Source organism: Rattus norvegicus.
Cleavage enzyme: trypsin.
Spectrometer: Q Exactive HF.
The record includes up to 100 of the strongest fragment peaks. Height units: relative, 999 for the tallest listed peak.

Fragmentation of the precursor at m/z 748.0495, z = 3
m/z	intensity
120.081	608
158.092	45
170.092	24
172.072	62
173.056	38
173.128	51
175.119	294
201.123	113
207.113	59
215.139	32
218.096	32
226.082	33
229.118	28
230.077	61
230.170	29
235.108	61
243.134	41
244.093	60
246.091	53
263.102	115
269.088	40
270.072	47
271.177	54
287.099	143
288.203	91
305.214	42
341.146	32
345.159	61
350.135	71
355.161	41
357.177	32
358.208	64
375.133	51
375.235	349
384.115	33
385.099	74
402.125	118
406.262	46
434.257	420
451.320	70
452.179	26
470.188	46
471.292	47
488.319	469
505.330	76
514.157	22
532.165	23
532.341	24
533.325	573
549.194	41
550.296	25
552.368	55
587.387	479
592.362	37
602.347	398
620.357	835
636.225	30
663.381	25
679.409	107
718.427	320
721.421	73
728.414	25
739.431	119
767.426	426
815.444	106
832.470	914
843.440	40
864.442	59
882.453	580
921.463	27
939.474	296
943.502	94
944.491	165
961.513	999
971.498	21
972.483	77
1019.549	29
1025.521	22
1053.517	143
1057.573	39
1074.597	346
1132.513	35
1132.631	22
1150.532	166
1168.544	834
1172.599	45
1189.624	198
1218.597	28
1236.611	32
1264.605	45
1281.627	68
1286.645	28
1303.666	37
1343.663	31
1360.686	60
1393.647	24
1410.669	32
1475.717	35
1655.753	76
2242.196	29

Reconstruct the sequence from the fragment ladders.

Converting the precursor at m/z 748.0495 (3+) to neutral mass gives 2241.127 Da.

y series, C-terminal end first, starting from the mass of water plus a proton (19.018):
y1 175.119: +156.101 = R
y2 288.203: +113.084 = L/I
y3 375.235: +87.032 = S
y4 488.319: +113.084 = L/I
y5 587.387: +99.068 = V
y6 718.427: +131.040 = M
y7 832.470: +114.043 = N
y8 961.513: +129.043 = E
y9 1074.597: +113.084 = L/I
y10 1189.624: +115.027 = D
y11 1303.666: +114.042 = N
y12 1360.686: +57.020 = G
y13 1475.717: +115.031 = D
Spacing between the final y ion and MH+: 766.42 = a gap that this step does not resolve

Start at 1.007 (a proton) and follow the b series from the N-terminus:
b1 434.257: +433.250 = E with the terminal +304.21
b2 533.325: +99.068 = V
b3 620.357: +87.032 = S
b4 767.426: +147.069 = F
b5 882.453: +115.027 = D
b6 939.474: +57.021 = G
b7 1053.517: +114.043 = N
b8 1168.544: +115.027 = D
b9 1281.627: +113.083 = L/I
b10 1410.669: +129.042 = E
b12 1655.753: +245.084 = a gap (could be M + N, in either order)

The matched peptide is [+304.2071]-EVSFDGNDLENMVLSLR, calculated mass 2241.127 Da. These steps cannot tell L from I.

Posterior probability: 99%
Fragment annotation: Imm-F = 120.081 | y1-NH3 = 158.092 | internal GN = 172.072 | internal DG = 173.056 | internal LS-CO = 173.128 | y1 = 175.119 | internal LS = 201.123 | internal SF-CO = 207.113 | internal LE-CO = 215.139 | internal NM-CO = 218.096 | internal EN-H2O = 226.082 | internal DL = 229.118 | internal ND = 230.077 | internal SF = 235.108 | internal LE = 243.134 | internal EN = 244.093 | internal NM = 246.091 | internal FD = 263.102 | y2-NH3 = 271.177 | internal DGN = 287.099 | y2 = 288.203 | whole tag = 305.214 | internal NMV = 345.159 | internal SFD = 350.135 | internal LEN = 357.177 | y3-NH3 = 358.208 | internal ENM = 375.133 | y3 = 375.235 | internal DGND = 402.125 | a1 = 406.262 | b1 = 434.257 | y4-NH3 = 471.292 | y4 = 488.319 | a2 = 505.330 | b2 = 533.325 | y5 = 587.387 | a3 = 592.362 | b3-H2O = 602.347 | b3 = 620.357 | y6 = 718.427 | a4 = 739.431 | b4 = 767.426 | y7-NH3 = 815.444 | y7 = 832.470 | b5-H2O = 864.442 | b5 = 882.453 | b6-H2O = 921.463 | b6 = 939.474 | y8-H2O = 943.502 | y8-NH3 = 944.491 | y8 = 961.513 | a7 = 1025.521 | b7 = 1053.517 | y9-NH3 = 1057.573 | y9 = 1074.597 | b8-H2O = 1150.532 | b8 = 1168.544 | y10-NH3 = 1172.599 | y10 = 1189.624 | b9-NH3 = 1264.605 | b9 = 1281.627 | y11-NH3 = 1286.645 | y11 = 1303.666 | y12-NH3 = 1343.663 | y12 = 1360.686 | b10-NH3 = 1393.647 | b10 = 1410.669 | y13 = 1475.717 | b12 = 1655.753